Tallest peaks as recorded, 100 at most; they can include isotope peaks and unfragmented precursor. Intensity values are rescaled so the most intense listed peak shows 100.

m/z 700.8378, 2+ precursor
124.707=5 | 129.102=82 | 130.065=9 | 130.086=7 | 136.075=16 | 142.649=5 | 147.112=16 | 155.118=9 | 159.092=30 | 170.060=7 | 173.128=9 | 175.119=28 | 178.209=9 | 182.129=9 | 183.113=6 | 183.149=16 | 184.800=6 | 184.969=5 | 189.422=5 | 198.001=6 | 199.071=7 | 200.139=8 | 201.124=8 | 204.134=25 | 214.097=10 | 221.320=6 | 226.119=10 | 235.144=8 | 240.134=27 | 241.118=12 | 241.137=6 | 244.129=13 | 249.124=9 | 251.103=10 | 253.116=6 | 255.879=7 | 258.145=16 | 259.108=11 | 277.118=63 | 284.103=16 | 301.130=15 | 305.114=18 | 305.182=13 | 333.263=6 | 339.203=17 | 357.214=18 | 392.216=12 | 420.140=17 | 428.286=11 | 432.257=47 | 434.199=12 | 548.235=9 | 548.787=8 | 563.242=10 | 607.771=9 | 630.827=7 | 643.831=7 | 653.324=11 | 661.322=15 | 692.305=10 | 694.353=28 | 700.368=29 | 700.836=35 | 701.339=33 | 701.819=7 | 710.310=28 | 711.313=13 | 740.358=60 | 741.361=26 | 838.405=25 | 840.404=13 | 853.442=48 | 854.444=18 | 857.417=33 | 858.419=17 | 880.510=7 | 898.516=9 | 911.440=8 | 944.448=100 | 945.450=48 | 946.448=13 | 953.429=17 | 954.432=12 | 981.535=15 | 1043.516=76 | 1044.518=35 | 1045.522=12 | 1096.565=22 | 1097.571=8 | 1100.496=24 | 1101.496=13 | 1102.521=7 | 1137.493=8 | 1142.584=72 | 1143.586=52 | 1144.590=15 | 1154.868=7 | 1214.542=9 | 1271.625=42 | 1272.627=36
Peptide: [Delta:H(2)C(2)]-DYDKISFNSTGK
Confidence: high
Modifications: an acetaldehyde adduct on the N-terminus; Theoretical neutral mass: 1399.6620 Da; Explained intensity: 31%; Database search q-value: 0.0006; Protein match: SusC-like TonB-dependent receptor (Fjoh_0736, A5FLZ8); Organism: Flavobacterium johnsoniae; Neutral mass: 1399.661 Da; Order not shown by the fragments: D1-Y2, F7-N8
Peaks accounted for:
mz,ion
129.102,y1-H2O
130.086,y1-NH3
136.075,imm Y
147.112,y1
204.134,y2
277.118,a2
305.114,b2
305.182,y3
357.214,DKI internal
392.216,y4
420.140,b3
548.235,b4
548.787,y10(2+)
653.324,y6
661.322,b5
700.836,parent(2+)
701.339,parent(2+) M+1
740.358,y7
741.361,y7 M+1
853.442,y8
854.444,y8 M+1
981.535,y9
1096.565,y10
1097.571,y10 M+1

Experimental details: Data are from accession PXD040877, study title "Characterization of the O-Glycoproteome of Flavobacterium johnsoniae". This sample is of Flavobacterium johnsoniae UW101 origin. Sample details: strain: UW101; extract: SDS-PAGE gel bands, trypsin digest. Proteins were cut into peptides with trypsin. MS instrument: Orbitrap Fusion Lumos.